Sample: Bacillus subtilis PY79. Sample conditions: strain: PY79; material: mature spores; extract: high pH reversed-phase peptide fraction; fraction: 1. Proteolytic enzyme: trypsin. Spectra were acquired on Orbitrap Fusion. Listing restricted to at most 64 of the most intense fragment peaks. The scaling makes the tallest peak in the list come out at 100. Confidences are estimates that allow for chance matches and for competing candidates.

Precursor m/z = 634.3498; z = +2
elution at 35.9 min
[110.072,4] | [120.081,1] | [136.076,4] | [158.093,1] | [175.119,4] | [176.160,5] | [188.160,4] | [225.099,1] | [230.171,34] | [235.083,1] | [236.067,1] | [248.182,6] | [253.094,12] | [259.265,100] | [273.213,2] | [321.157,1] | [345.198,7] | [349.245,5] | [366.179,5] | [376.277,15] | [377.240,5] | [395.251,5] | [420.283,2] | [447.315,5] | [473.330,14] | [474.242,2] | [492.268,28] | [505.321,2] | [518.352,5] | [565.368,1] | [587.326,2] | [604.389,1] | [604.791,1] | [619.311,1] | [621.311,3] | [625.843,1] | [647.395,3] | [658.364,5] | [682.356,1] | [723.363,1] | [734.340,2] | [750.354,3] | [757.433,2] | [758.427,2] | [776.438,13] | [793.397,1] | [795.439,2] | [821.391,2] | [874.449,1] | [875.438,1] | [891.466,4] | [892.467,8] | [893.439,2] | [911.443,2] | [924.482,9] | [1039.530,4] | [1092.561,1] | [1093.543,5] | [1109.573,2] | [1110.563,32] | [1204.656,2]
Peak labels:
230.171,tag ion
492.268,b2
376.277,y1
776.438,y5
518.352,y3
377.240,b1
447.315,y2
349.245,a1
891.466,y6
621.311,b3
647.395,y4
750.354,b4
821.391,b5
758.427,y5-H2O
120.081,Imm-F
793.397,a5
625.843,p-NH3^2
Best candidate: (+229.16)-FN(+0.98)EEAAK(+229.16) (secure, 99%)
PTMs: a TMT 6/10/11-plex tag on the N-terminus, deamidation on N2 and a TMT 6/10/11-plex tag on K7
Chemical formula: C51[13C]8H92N10[15N]2O18
Monoisotopic mass: 1266.6862 Da
Precursor error: -0.9 ppm
Intensity explained: 33%
Cleavages seen: 6 of 6
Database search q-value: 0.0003
From protein: Thiol peroxidase (tpx, P80864)
Protein positions: 67-73
Neutral mass: 1266.685 Da